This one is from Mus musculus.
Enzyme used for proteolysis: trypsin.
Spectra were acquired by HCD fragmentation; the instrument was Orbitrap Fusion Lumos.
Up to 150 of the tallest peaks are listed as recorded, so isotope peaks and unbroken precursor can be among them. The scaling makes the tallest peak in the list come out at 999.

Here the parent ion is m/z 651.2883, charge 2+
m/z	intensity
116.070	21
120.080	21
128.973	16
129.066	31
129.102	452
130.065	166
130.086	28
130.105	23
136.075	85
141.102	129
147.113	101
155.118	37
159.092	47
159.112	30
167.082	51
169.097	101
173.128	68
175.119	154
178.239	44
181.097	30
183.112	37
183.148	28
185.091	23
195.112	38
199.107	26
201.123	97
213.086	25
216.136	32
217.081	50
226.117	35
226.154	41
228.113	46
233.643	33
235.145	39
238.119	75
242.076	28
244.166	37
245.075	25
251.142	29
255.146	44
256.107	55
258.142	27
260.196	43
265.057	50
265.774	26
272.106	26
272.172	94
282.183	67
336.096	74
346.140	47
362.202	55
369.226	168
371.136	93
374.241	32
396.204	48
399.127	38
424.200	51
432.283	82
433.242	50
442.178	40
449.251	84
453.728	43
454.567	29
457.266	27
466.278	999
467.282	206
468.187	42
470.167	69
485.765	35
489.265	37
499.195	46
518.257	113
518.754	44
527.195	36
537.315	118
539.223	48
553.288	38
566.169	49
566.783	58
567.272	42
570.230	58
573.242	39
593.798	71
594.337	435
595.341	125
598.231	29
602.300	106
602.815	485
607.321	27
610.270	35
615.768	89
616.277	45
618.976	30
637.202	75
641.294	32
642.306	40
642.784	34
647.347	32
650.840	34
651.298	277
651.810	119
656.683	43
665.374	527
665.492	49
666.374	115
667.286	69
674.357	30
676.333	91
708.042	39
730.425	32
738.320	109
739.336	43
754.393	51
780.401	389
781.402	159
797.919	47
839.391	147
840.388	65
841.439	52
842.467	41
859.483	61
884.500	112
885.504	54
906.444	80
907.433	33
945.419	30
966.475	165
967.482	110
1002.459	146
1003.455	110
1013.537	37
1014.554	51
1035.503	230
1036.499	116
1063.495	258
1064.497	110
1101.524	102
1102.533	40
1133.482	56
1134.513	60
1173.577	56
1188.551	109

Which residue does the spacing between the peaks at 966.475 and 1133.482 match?
Here the gap is 167.007, a match for serine (S) with phosphorylation with its residue mass of 166.998.

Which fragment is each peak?
- y1, 175.119
- y2, 272.172
- y3, 369.226
- y4, 466.278
- y5, 537.315
- y6, 594.337
- y7, 665.374
- y8, 780.401
- y9, 966.475
- y10, 1133.482
- y11^2+, 615.768
- b2, 169.097
- b3, 336.096
- b5, 637.202
- y2-NH3, 255.146
- y4-NH3, 449.251
- y10-H3PO4, 1035.503
- y10-H3PO4^2+, 518.257
- y11-H3PO4^2+, 566.783
- b3-H3PO4, 238.119
- b4-H3PO4, 424.200
- b5-H3PO4, 539.223
- b7-H3PO4, 667.286
- b8-H3PO4, 738.320
- a2, 141.102
- precursor-H3PO4^2+, 602.300
- int(AG), 129.066
- int(PP), 195.112
- int(GAP), 226.117
- int(PS[Phospho]), 265.057
- int(PS[Phospho]WD), 566.169
- imm. W, 159.092
- y4 iso1, 467.282
- y10-H3PO4^2+ iso1, 518.754
- y6 iso1, 595.341
- y7 iso1, 666.374
- y8 iso1, 781.402
- y9 iso1, 967.482
- y10-H3PO4 iso1, 1036.499

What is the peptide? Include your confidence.
APS[Phospho]WDAGAPPPR [firm]
Likely co-fragmented peptide: ISVYYNEATGGK/2 at m/z 651.32, with y1 147.113, b2 201.123, y4 362.202, y5 433.242, y8 839.391, y9 1002.459, y10 1101.524, y11 1188.551